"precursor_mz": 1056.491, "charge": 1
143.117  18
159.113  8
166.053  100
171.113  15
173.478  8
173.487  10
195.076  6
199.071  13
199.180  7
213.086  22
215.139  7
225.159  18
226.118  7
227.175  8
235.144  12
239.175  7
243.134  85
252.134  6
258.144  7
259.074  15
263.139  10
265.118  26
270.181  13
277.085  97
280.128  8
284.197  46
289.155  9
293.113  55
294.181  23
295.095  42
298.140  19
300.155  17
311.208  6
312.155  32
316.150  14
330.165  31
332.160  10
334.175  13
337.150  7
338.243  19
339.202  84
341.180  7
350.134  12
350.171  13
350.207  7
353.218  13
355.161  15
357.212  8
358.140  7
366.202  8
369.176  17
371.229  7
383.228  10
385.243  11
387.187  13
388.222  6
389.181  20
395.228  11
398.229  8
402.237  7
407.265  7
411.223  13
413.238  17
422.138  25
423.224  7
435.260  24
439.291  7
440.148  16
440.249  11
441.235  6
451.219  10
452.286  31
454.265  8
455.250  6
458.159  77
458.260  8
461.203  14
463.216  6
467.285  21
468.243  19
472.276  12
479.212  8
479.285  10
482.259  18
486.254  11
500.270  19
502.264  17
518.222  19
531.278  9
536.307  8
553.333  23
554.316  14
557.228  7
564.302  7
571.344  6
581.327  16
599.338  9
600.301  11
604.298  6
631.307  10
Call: GLLESVYEM(ox) (confidence 99%)
Molecular formula: C46H73N9O17S; Monoisotopic mass: 1055.4845 Da; Matched intensity: 38%; Bonds covered: 7 of 8; Measured neutral mass: 1055.484 Da; Residues the ladder does not order: G1-L2
What each peak is:
y1: 166.05
y2: 295.10
y3: 458.16
y4: 557.23
b2: 171.11
b3: 284.20
b4: 413.24
b5: 500.27
b6: 599.34
y2-H2O: 277.09
y3-H2O: 440.15
b4-H2O: 395.23
b5-H2O: 482.26
b6-H2O: 581.33
a2: 143.12
a4: 385.24
a5: 472.28
a6: 571.34
ESV-H2O internal: 298.14
LES-H2O internal: 312.16
ESV internal: 316.15
LES internal: 330.17
SVY-H2O internal: 332.16
SVY internal: 350.17
ESVY internal: 479.21

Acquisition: The biological material was derived from Homo sapiens. Sample details: run type: fraction series; strain: SK-N-MC expressing HLA-A*02:01; material: cells; health: Ewing sarcoma; treatment: untreated; extract: HLA class I peptides (bb7.2 immunoprecipitation); fraction: 8. These peptides were analyzed without prior protease digestion. The mass spectrometer used for acquisition was Orbitrap Fusion.